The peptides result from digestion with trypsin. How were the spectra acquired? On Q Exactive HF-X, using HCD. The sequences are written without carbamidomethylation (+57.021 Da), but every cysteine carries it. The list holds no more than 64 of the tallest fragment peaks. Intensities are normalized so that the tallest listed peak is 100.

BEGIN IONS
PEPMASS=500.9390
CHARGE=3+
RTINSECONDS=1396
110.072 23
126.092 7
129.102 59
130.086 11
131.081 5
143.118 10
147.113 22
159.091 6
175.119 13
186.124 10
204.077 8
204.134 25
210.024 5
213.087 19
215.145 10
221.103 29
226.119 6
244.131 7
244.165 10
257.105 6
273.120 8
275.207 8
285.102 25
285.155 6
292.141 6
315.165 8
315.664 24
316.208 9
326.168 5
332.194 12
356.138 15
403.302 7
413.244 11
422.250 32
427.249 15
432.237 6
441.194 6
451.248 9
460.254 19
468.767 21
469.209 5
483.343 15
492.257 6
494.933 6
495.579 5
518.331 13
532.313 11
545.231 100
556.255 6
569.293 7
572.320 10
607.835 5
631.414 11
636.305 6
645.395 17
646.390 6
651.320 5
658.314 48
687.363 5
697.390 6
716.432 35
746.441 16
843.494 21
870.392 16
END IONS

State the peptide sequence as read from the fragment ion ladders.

At charge 3+, a precursor m/z of 500.9390 gives a neutral mass of 1499.795 Da.

In the y series, reading runs from the C-terminus and begins at water plus a proton (19.018):
y1 147.113: +128.095 = K
y2 275.207: +128.094 = K
y3 403.302: +128.095 = K
y4 518.331: +115.029 = D
y5 631.414: +113.083 = L/I
y6 746.441: +115.027 = D
y7 843.494: +97.053 = P
Last y ion to MH+: 657.31 = a gap (residues unknown)

Series: b; read from: N-terminus; start: a proton (1.007):
b? 545.231: +544.224 = a gap (residues unknown)
b? 658.314: +113.083 = L/I
b? 870.392: +212.078 = possibly D + P (order not shown)

Result: {544.224}LPDLDKKK, incomplete where a mass is shown. L is written for L/I.

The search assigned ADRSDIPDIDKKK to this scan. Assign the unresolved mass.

ADRSD accounts for the 544.224 gap (calc. 544.224).
Total: 1499.794 Da calculated, 1499.795 Da from the precursor.

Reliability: 0.99
Explained peaks: 129.10 y1-H2O, 130.09 y1-NH3, 147.11 y1, 273.12 b5^2, 275.21 y2, 316.21 y5^2, 403.30 y3, 413.24 y7-H2O^2, 422.25 y7^2, 494.93 prec-H2O^3, 518.33 y4, 545.23 b5, 569.29 internal-PDIDK, 631.41 y5, 658.31 b6, 697.39 internal-PDIDKK, 746.44 y6, 843.49 y7, 870.39 b8
Probable second peptide in the scan: M(+15.99)HALSIQGK/2 at m/z 500.77, with 204.13 y2, 285.10 b2, 332.19 y3, 356.14 b3, 556.26 b5, 645.40 y6, 716.43 y7